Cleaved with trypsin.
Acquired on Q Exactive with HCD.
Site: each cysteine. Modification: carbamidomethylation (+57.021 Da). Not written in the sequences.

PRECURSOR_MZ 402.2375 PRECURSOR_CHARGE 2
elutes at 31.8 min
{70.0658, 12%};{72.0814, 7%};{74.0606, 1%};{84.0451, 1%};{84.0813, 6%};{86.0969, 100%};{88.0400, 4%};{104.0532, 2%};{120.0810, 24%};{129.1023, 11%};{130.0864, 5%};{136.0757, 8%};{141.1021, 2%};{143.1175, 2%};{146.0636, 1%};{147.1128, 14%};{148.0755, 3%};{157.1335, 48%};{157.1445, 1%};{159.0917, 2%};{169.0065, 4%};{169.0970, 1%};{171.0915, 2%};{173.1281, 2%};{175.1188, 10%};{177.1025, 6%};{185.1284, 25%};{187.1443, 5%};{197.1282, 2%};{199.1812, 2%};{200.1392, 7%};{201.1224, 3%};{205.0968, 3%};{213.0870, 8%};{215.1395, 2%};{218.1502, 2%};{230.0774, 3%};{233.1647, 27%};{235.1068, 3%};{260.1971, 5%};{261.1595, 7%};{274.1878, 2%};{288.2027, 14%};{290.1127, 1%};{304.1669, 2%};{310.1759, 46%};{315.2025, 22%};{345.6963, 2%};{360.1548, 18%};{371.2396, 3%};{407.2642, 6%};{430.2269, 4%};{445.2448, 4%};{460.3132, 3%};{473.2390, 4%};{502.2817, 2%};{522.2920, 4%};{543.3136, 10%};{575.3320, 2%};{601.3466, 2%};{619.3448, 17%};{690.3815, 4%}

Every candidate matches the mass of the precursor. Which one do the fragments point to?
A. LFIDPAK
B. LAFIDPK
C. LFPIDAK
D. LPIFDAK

Option A: LFIDPAK. Count of matched b and y ions: 8 for A, 6 for B, 6 for C and 4 for D.

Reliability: 0.99
Ion assignments: 86.0969 [L/I immonium]; 233.1647 [a2]; 120.0810 [F immonium]; 315.2025 [y3]; 147.1128 [y1]; 70.0658 [P immonium]; 129.1023 [y1-H2O]; 543.3136 [y5]; 213.0870 [DP internal]; 261.1595 [b2]; 200.1392 [y2-H2O]; 84.0813 [K-NH3 immonium]; 130.0864 [y1-NH3]; 690.3815 [y6]; 88.0400 [D immonium]; 473.2390 [FIDP internal]; 430.2269 [y4]; 201.1224 [y2-NH3]; 218.1502 [y2]; 345.6963 [y6^2]; 141.1021 [PA-CO internal]; 169.0970 [PA internal]